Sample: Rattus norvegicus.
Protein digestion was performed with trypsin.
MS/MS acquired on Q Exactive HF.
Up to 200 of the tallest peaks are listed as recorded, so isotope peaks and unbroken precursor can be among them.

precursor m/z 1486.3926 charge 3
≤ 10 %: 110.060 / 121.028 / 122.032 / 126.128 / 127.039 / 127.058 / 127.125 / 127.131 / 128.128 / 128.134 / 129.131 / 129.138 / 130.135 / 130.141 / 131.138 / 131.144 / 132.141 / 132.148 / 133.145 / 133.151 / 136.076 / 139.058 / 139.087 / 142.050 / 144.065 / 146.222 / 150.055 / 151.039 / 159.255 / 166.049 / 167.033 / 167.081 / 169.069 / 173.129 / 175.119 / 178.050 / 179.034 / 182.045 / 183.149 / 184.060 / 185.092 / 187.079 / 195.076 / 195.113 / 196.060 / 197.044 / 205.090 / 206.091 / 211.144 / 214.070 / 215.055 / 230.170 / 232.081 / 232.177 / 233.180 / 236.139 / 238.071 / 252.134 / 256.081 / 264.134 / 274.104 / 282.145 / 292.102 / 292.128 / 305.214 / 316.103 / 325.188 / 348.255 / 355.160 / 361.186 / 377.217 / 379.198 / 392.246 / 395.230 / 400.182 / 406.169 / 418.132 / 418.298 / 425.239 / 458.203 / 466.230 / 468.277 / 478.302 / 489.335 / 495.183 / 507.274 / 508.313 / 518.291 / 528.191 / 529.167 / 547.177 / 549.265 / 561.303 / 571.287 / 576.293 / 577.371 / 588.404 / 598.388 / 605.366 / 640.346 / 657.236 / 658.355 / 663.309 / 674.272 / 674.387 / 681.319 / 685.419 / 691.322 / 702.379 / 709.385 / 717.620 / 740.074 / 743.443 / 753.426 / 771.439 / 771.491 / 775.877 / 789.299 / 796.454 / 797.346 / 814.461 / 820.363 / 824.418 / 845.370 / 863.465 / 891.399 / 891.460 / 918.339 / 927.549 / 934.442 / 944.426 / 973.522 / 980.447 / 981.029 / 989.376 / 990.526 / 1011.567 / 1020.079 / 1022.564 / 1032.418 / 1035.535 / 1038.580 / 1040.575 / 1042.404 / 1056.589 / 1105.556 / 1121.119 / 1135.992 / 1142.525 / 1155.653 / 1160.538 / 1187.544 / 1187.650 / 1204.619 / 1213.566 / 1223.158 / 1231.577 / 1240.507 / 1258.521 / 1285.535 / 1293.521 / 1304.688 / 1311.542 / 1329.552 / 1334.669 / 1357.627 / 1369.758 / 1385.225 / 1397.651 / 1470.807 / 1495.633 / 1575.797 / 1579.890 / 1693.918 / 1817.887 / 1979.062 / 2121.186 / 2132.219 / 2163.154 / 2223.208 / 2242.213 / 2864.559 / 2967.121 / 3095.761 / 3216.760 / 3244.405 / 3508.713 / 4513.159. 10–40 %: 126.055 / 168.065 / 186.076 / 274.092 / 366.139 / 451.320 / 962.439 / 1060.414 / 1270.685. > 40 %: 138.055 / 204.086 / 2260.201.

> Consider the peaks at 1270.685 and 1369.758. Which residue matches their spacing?
Measured gap 99.073 versus residue mass 99.068: a match to valine (V).

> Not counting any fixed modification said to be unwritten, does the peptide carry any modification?
Modified: yes (a TMTpro tag on the N-terminus, phosphorylation on S3, phosphorylation on S12 and a TMTpro tag on K36).

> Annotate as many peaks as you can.
tag reporter (126.128) | tag reporter (127.125) | tag reporter (127.131) | tag reporter (128.128) | tag reporter (128.134) | tag reporter (129.131) | tag reporter (129.138) | tag reporter (130.135) | tag reporter (130.141) | tag reporter (131.138) | tag reporter (131.144) | tag reporter (132.141) | tag reporter (132.148) | tag reporter (133.145) | tag reporter (133.151) | int. PPS-H2O (264.134) | int. PPS (282.145) | whole tag (305.214) | int. NPL (325.188) | int. PPPS (379.198) | b1 (392.246) | int. PPSL (395.230) | int. PSTN (400.182) | int. PLVD (425.239) | y1 (451.320) | int. PPSPS (466.230) | b2 (507.274) | int. PPSLL (508.313) | b3-H3PO4 (576.293) | y2 (598.388) | int. PPPSLL (605.366) | b3 (674.272) | y3 (685.419) | b4-H3PO4 (691.322) | b4 (789.299) | y4-H2O (796.454) | y4 (814.461) | b5-H3PO4 (820.363) | b6-H3PO4 (891.399) | b5 (918.339) | y5 (927.549) | b7-H3PO4 (962.439) | y15-H2O++ (981.029) | b6 (989.376) | a7 (1032.418) | y6-H2O (1038.580) | b7-H2O (1042.404) | y6 (1056.589) | b7 (1060.414) | y7 (1155.653) | b9-H3PO4 (1160.538) | b10-H3PO4 (1231.577) | b9-H2O (1240.507) | b9 (1258.521) | y8 (1270.685) | b10-H2O (1311.542) | b10 (1329.552) | y9 (1369.758) | b12-H3PO4 (1495.633) | y11 (1579.890) | y12 (1693.918) | y15 (1979.062) | y17 (2163.154) | y18 (2260.201) | y24 (2864.559)

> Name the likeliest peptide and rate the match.
[TMTpro]-SDS[Phospho]DEAAPTAPS[Phospho]PPPSLLPPSPSTNPLVDVELESFK[TMTpro]
Posterior probability: 0.90
Other possibilities: -

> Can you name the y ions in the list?
y1, y2, y3, y4, y5, y6, y7, y8, y9, y11, y12, y15, y17, y18 and y24.